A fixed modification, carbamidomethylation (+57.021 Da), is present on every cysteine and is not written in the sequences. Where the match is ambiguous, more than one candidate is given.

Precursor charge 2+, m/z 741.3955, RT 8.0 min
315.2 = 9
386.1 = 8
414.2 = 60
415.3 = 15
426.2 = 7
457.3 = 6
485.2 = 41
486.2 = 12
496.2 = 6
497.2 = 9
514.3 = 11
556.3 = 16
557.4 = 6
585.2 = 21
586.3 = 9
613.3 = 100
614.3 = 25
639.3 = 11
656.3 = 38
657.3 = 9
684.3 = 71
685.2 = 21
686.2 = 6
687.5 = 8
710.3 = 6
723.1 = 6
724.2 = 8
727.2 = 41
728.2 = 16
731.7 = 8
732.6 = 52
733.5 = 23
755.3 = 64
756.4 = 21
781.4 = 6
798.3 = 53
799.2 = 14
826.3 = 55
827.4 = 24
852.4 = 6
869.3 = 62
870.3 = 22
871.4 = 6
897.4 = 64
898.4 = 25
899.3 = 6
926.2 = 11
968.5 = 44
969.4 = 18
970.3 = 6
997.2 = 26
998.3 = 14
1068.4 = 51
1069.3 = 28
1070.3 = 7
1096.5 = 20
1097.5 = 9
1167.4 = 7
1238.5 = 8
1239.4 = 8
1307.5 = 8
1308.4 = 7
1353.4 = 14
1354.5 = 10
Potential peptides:
1. KDAAQAAAAAGAAPAAR: confident
Chemical formula: C61H104N22O21; Calculated mass: 1480.7746 Da; Precursor error: +1.2 ppm; Bonds covered: 14 of 16; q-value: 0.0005
Labelled peaks: 414.2 is y4, 485.2 is y5 +A, 556.3 is y6 +A, 613.3 is y7 +G, 684.3 is y8 +A, 755.3 is y9 +A, 826.3 is y10 +A, 897.4 is y11 +A, 968.5 is y12 +A, 1096.5 is y13 +Q, 1167.4 is y14 +A, 1238.5 is y15 +A, 1353.4 is y16 +D, 315.2 is b3 +KDA, 386.1 is b4 +A, 514.3 is b5 +Q, 585.2 is b6 +A, 656.3 is b7 +A, 727.2 is b8 +A, 798.3 is b9 +A, 869.3 is b10 +A, 1068.4 is b13 +GAA, 1307.5 is b16 +PAA, 496.2 is b5-H2O, 497.2 is b5-NH3, 639.3 is b7-NH3, 710.3 is b8-NH3, 781.4 is b9-NH3, 852.4 is b10-NH3, 732.6 is prec-H2O++, 415.3 is y4 iso1, 486.2 is y5 iso1, 557.4 is y6 iso1, 586.3 is b6 iso1, 614.3 is y7 iso1, 657.3 is b7 iso1, 685.2 is y8 iso1, 728.2 is b8 iso1, 756.4 is y9 iso1, 799.2 is b9 iso1, 827.4 is y10 iso1, 870.3 is b10 iso1, 898.4 is y11 iso1, 969.4 is y12 iso1, 1069.3 is b13 iso1, 1097.5 is y13 iso1, 1239.4 is y15 iso1, 1308.4 is b16 iso1, 1354.5 is y16 iso1

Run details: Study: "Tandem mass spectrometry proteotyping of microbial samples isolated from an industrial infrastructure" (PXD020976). For digestion, trypsin was used. Instrument | LTQ Orbitrap. Low-resolution MS/MS; allow 0.5 m/z on fragment masses.